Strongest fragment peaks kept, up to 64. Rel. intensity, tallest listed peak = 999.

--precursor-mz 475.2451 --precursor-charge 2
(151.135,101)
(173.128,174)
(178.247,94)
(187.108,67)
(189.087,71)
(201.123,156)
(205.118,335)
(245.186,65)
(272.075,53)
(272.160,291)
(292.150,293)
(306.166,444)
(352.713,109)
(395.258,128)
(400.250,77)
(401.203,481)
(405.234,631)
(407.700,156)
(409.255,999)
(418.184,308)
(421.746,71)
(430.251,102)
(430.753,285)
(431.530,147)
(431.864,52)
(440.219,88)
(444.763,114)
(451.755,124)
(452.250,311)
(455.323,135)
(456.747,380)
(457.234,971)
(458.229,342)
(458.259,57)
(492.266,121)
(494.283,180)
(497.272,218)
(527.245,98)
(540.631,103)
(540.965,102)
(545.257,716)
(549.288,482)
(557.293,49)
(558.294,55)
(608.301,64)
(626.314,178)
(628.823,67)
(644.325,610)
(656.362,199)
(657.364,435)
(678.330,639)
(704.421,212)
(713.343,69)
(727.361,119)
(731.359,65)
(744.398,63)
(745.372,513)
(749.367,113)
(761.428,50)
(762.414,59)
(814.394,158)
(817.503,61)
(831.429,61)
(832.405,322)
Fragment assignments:
y2	205.118
y3	306.166
y4	405.234
y5	492.266
y6	549.288
y7	678.330
y8	749.367
b2	201.123
b3	272.160
b4	401.203
b5	458.229
b6	545.257
b7	644.325
b8	745.372
b9	832.405
y2-H2O	187.108
y8-H2O	731.359
b6-H2O	527.245
b7-H2O	626.314
b8-H2O	727.361
b9-H2O	814.394
a2	173.128
internal TS	189.087
Top hit: SLAEGSVTSV 99%
PTMs: none
Formula: C39H68N10O17
Bond coverage: 8 of 9
Source protein: X-ray repair cross-complementing protein 5 (XRCC5, P13010)
Species: Homo sapiens
Observed mass: 948.476 Da

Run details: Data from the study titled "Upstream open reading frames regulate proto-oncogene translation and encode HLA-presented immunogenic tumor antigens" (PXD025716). Material from Homo sapiens was analysed. Experimental condition: material: CD34-enriched hematopoietic progenitor cells from mobilized blood; clinical group: benign (no hematological malignancy); extract: HLA class I peptides (W6/32 immunoaffinity); method: nano-LC-MS/MS, Orbitrap Fusion Lumos, CID, positive. Prep note: protease digestion skipped. Fragmentation | CID.